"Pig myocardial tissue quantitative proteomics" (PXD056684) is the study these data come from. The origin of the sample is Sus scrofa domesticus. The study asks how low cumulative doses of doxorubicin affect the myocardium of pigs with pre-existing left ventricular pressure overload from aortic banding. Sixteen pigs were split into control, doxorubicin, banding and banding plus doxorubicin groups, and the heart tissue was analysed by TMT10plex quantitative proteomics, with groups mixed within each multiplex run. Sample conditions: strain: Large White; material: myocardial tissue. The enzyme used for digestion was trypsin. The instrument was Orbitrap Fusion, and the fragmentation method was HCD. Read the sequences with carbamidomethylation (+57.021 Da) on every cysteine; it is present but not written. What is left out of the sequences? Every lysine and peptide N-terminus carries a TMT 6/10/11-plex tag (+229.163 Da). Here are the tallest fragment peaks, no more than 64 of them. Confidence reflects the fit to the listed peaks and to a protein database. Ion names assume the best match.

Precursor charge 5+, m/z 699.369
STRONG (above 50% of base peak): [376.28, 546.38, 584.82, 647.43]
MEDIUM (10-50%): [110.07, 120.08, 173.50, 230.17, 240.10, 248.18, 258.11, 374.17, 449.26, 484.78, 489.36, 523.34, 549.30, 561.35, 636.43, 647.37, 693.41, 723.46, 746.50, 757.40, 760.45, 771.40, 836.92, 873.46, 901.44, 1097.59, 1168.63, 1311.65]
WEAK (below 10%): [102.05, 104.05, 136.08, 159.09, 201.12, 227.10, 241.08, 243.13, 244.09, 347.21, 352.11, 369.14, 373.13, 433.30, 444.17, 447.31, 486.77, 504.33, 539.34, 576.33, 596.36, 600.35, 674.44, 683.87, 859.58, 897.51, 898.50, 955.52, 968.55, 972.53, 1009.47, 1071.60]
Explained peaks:
y_1+: 376.28
y_2+: 489.36
y_3+: 546.38
y_4+: 647.43
y_5+: 746.50
y_6+: 859.58
b_3+: 576.33
b_4+: 647.37
b_5+: 760.45
b_6+: 897.51
b_6++: 449.26
b_7+: 968.55
b_7++: 484.78
b_8+: 1097.59
b_8++: 549.30
b_9+: 1168.63
b_9++: 584.82
b_12++: 771.40
b_13++: 836.92
b_14++: 901.44
b_16-H2O++: 1009.47
VT internal: 201.12
PE internal: 227.10
EQ-H2O internal: 240.10
EI internal: 243.13
EQ internal: 258.11
PEF internal: 374.17
Imm-E: 102.05
Imm-M: 104.05
Imm-H: 110.07
Imm-F: 120.08
tag ion: 230.17
Peptide: QFAAIHAEAPEFMEM[Oxidation]SVEQEILVTGIK (confidence 98%)
Chemical formula: C151[13C]8H252N34[15N]2O47S2 | Theoretical neutral mass: 3491.8086 Da | Intensity explained: 70% | Backbone bonds with an ion: 16 of 26 | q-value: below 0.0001 | Neutral mass: 3491.809 Da | Order not fixed by the main ion series: Q1-A3, P10-F12, M15-I21